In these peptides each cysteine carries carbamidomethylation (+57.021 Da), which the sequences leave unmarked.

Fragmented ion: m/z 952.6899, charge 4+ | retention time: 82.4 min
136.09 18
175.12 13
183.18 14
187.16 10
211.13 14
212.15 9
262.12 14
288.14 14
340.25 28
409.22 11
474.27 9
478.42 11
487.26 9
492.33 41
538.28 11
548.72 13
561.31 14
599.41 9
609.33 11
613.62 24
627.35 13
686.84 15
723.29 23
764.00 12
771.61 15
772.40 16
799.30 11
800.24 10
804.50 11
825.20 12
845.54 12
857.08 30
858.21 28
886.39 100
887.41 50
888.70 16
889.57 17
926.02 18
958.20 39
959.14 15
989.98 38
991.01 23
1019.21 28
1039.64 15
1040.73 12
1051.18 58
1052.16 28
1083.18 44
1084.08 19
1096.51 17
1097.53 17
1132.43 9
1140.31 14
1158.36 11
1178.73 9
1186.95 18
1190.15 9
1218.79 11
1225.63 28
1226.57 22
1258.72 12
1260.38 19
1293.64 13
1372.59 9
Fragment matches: {"y1": 175.12, "y2": 262.12, "y4": 474.27, "y5": 561.31, "y7": 845.54, "y10": 1178.73, "y18++": 989.98, "y19++": 1039.64, "y20++": 1083.18, "y22++": 1190.15, "b4": 409.22, "b5": 538.28, "b6": 609.33, "b8": 723.29, "b9": 886.39, "b10++": 492.33, "b11": 1096.51, "b11++": 548.72, "b12": 1225.63, "b12++": 613.62, "b13++ or y12++": 686.84, "y23++ or b24++": 1218.79, "y12 or b13": 1372.59, "imm Y": 136.09, "b9 isotope": 887.41, "b12 isotope": 1226.57}
Best candidate: DGVHEAGGYPLEFGTISVSDGISM[Oxidation]GHEGM[Oxidation]HFSLVSR - 99%
Formula: C164H247N45O56S2
Calculated monoisotopic mass: 3806.7305 Da
Intensity explained: 47%
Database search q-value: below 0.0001
From protein: Dihydroxy-acid dehydratase (ilvD, I7FCR6)
Residues: 73-108
Stretches of unproven order: D1-H4, F13-G14, T15-I16, S19-H26, E27-M29, H30-F31, L33-V34

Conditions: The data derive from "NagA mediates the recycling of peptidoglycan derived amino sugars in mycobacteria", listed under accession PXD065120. The biological source of the sample is Mycolicibacterium smegmatis. enzyme=trypsin. Measured on Orbitrap Fusion. Fragment tolerance: 0.5 m/z.